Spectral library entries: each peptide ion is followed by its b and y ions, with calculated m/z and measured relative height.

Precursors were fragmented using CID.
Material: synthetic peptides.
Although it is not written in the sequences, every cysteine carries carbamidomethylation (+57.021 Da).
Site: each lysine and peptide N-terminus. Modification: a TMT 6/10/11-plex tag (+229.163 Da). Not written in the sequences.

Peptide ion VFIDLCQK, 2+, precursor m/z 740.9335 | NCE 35
(329.239 26%) (b1)
(376.276 12%) (y1)
(476.307 36%) (b2)
(503.284 2%) (y6(2+))
(504.334 11%) (y2)
(589.391 19%) (b3)
(664.365 27%) (y3)
(704.418 100%) (b4)
(777.449 96%) (y4)
(817.502 14%) (b5)
(892.476 50%) (y5)
(977.533 11%) (b6)
(1005.560 29%) (y6)
(1105.591 9%) (b7)
(1152.628 68%) (y7)

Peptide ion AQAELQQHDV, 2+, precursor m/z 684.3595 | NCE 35
(301.207 1%) (b1)
(370.172 12%) (y3)
(429.266 3%) (b2)
(498.231 2%) (y4)
(500.303 4%) (b3)
(568.307 16%) (b8(2+))
(626.289 100%) (y5)
(629.346 15%) (b4)
(739.373 4%) (y6)
(742.430 11%) (b5)
(870.488 21%) (b6)
(998.547 34%) (b7)

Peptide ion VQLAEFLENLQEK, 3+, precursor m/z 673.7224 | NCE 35
(317.192 5%) (y3(2+))
(373.734 5%) (y4(2+))
(376.276 71%) (y1)
(430.756 7%) (y5(2+))
(457.297 2%) (b2)
(495.277 5%) (y6(2+))
(505.318 100%) (y2)
(551.819 2%) (y7(2+))
(570.381 7%) (b3)
(625.353 5%) (y8(2+))
(633.377 98%) (y3)
(641.418 12%) (b4)
(746.461 15%) (y4)
(770.461 34%) (b5)
(860.504 12%) (y5)
(917.529 34%) (b6)
(989.547 7%) (y6)
(1030.613 24%) (b7)
(1159.656 12%) (b8)
(1273.699 5%) (b9)
(1386.783 5%) (b10)

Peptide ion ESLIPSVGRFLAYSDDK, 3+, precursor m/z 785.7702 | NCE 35
(359.213 18%) (b1)
(376.276 88%) (y1)
(446.245 16%) (b2)
(491.303 69%) (y2)
(559.329 51%) (b3)
(584.848 18%) (b9(2+))
(606.330 9%) (y3)
(658.382 6%) (b10(2+))
(672.413 100%) (b4)
(693.362 23%) (y4)
(700.872 6%) (y10(2+))
(714.924 8%) (b11(2+))
(750.443 18%) (b12(2+))
(769.466 4%) (b5)
(793.922 1%) (y12(2+))
(831.974 5%) (b13(2+))
(842.449 62%) (y13(2+))
(856.425 30%) (y5)
(875.490 6%) (b14(2+))
(898.991 26%) (y14(2+))
(927.462 23%) (y6)
(933.004 64%) (b15(2+))
(955.566 12%) (b7)
(990.517 74%) (b16(2+))
(999.049 65%) (y16(2+))
(1012.588 3%) (b8)
(1040.546 10%) (y7)
(1187.615 13%) (y8)
(1499.806 1%) (y11)
(1683.890 3%) (y13)

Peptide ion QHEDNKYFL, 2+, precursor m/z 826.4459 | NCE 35
(358.229 20%) (b1)
(495.288 13%) (b2)
(605.833 38%) (b6(2+))
(624.330 18%) (b3)
(647.835 13%) (y8(2+))
(687.364 70%) (b7(2+))
(739.357 100%) (b4)
(760.899 93%) (b8(2+))
(799.492 8%) (y4)
(853.400 7%) (b5)
(913.534 86%) (y5)
(1028.561 21%) (y6)
(1157.604 16%) (y7)
(1294.663 32%) (y8)

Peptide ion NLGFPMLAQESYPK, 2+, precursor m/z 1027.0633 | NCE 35
(344.213 16%) (b1)
(376.276 15%) (y1)
(457.297 20%) (b2)
(473.328 85%) (y2)
(514.319 44%) (b3)
(636.392 12%) (y3)
(661.387 76%) (b4)
(696.873 2%) (y10(2+))
(723.424 27%) (y4)
(758.440 17%) (b5)
(770.408 2%) (y11(2+))
(852.466 15%) (y5)
(855.460 2%) (y13(2+))
(889.480 24%) (b6)
(980.525 18%) (y6)
(1002.564 28%) (b7)
(1051.562 28%) (y7)
(1073.602 22%) (b8)
(1164.646 14%) (y8)
(1201.660 14%) (b9)
(1295.687 5%) (y9)
(1330.703 23%) (b10)
(1392.740 100%) (y10)
(1417.735 14%) (b11)
(1539.808 7%) (y11)
(1580.798 25%) (b12)
(1596.829 18%) (y12)
(1677.851 1%) (b13)
(1709.913 6%) (y13)

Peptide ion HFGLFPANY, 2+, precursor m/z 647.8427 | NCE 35
(296.124 7%) (y2)
(342.705 1%) (b4(2+))
(367.161 3%) (y3)
(416.239 7%) (b5(2+))
(464.214 61%) (y4)
(500.284 11%) (b7(2+))
(514.298 2%) (b2)
(557.306 29%) (b8(2+))
(571.319 2%) (b3)
(611.282 12%) (y5)
(684.403 17%) (b4)
(831.471 100%) (b5)
(928.524 2%) (b6)
(999.561 8%) (b7)

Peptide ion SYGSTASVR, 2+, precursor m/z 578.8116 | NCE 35
(175.119 44%) (y1)
(274.187 2%) (y2)
(317.202 35%) (b1)
(361.219 5%) (y3)
(420.714 4%) (y8(2+))
(432.257 12%) (y4)
(480.266 31%) (b2)
(533.304 29%) (y5)
(537.287 27%) (b3)
(620.336 15%) (y6)
(624.319 17%) (b4)
(677.358 51%) (y7)
(725.367 46%) (b5)
(796.404 77%) (b6)
(840.421 88%) (y8)
(883.436 100%) (b7)
(982.504 46%) (b8)